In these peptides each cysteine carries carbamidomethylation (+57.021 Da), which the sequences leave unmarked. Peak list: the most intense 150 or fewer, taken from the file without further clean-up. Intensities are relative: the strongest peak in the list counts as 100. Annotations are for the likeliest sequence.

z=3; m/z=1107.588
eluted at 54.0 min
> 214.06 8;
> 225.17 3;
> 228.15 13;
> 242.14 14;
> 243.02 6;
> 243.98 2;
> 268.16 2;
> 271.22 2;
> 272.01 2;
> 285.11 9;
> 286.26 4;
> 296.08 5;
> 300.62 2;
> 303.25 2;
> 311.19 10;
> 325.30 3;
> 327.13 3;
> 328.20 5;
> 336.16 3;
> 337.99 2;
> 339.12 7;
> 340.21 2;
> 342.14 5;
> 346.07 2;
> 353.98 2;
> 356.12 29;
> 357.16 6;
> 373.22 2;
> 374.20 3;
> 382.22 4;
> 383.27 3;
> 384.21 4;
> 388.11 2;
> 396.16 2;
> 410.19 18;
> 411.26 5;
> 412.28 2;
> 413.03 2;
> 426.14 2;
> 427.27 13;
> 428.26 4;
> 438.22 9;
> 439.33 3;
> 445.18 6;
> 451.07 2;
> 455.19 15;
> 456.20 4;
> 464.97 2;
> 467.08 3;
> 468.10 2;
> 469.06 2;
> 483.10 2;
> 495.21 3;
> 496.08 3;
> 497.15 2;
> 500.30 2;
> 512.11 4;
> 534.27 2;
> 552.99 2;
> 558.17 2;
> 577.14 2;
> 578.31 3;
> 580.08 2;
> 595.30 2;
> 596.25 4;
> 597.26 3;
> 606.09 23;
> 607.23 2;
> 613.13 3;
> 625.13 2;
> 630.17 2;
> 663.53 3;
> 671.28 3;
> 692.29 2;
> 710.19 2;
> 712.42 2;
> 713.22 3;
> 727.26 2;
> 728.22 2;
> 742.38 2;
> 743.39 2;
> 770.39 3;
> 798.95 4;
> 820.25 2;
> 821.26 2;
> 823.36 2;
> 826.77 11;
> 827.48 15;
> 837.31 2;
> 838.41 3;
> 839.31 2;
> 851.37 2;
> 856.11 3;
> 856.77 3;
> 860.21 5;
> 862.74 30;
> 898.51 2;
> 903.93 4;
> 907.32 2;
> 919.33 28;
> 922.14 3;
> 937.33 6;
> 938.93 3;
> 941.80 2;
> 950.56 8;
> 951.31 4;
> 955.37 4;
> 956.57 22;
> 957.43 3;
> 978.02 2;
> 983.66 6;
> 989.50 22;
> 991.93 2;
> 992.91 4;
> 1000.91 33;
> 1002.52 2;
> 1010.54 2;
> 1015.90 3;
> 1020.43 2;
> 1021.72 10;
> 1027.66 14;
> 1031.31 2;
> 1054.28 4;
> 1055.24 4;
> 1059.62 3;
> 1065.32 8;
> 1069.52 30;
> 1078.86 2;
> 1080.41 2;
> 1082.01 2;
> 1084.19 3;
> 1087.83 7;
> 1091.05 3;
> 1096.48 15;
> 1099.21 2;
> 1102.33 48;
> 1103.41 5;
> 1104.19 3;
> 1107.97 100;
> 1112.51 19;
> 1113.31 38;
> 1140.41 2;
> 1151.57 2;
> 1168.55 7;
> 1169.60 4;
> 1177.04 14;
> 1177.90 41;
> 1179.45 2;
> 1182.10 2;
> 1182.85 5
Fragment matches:
ion	m/z
a3	214.06
b3	242.14
y2-H2O	285.11
y2	303.25
b4-NH3	339.12
b4	356.12
y3	374.20
y4-H2O or a5	427.27
b5-NH3	438.22
b5-NH3 isotope	439.33
y4	445.18
b5	455.19
b5 isotope	456.20
b6	512.11
b7-NH3	596.25
y11++	606.09
y6	671.28
b8	727.26
y7	742.38
y17++	862.74
y18++	919.33
y9	955.37
y27+++	956.57
b20-H2O++ or y28+++	989.50
y19++	1000.91
y20++	1069.52
y21++	1112.51
y22++	1177.04
Assignment: AGLNVGTNQLESHYLAGGNVDRVVNALIAAQR [0.99]
Modified residues: none | Explained intensity: 35% | Cleavages seen: 18 of 31 | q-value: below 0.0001 | Protein's organism: Bacillus subtilis | Precursor neutral mass: 3319.742 Da

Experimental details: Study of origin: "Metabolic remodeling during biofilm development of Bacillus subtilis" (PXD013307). Sample origin: Bacillus subtilis subsp. subtilis NCIB 3610 = ATCC 6051 = DSM 10. Sample conditions: strain: NCIB 3610; material: pellicle biofilm cells; time: 28 h. The protease here was trypsin. Fragmentation by HCD. Low-resolution MS/MS; allow 0.5 m/z on fragment masses.